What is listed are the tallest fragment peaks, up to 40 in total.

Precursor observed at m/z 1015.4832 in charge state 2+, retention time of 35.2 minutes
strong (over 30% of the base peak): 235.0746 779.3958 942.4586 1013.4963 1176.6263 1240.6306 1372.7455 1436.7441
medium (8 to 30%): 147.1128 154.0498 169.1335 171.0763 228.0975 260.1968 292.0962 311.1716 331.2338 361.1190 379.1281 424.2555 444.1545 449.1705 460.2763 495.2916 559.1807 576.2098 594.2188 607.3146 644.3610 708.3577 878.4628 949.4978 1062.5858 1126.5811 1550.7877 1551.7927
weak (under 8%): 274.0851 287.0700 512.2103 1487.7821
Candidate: SM(ox)GSTNPVNLAYATM(ox)EALK
Confidence: confident, 99%
Other candidates: -
Molecular formula: C85H140N22O31S2
Calculated mass: 2028.9496 Da
Matched intensity: 90%
Bond coverage: 16 of 18
Neutral mass: 2028.952 Da
Residues whose order the peaks leave open: S1-M2, P7-V8
What each peak is:
m/z 147.1128: y1
m/z 171.0763: b2-CH4SO
m/z 228.0975: b3-CH4SO
m/z 235.0746: b2
m/z 260.1968: y2
m/z 274.0851: b3-H2O
m/z 292.0962: b3
m/z 311.1716: NPV internal
m/z 331.2338: y3
m/z 361.1190: b4-H2O
m/z 379.1281: b4
m/z 424.2555: PVNL internal
m/z 449.1705: ATM(ox)E internal
m/z 460.2763: y4
m/z 495.2916: PVNLA internal
m/z 576.2098: b6-H2O
m/z 594.2188: b6
m/z 607.3146: y5
m/z 644.3610: y6-CH4SO
m/z 708.3577: y6
m/z 779.3958: y7
m/z 878.4628: y8-CH4SO
m/z 942.4586: y8
m/z 949.4978: y9-CH4SO
m/z 1013.4963: y9
m/z 1062.5858: y10-CH4SO
m/z 1126.5811: y10
m/z 1176.6263: y11-CH4SO
m/z 1240.6306: y11
m/z 1372.7455: y13-CH4SO
m/z 1436.7441: y13
m/z 1550.7877: y14

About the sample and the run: Sample conditions: organism: SEM1b microbial consortium (Ruminiclostridium thermocellum, Coprothermobacter proteolyticus, Methanothermobacter thermautotrophicus and others); material: cells from culture; medium: spruce cellulose medium; time: 13 h. Proteins were subjected to digestion with trypsin. Which instrument and fragmentation? Q Exactive and HCD.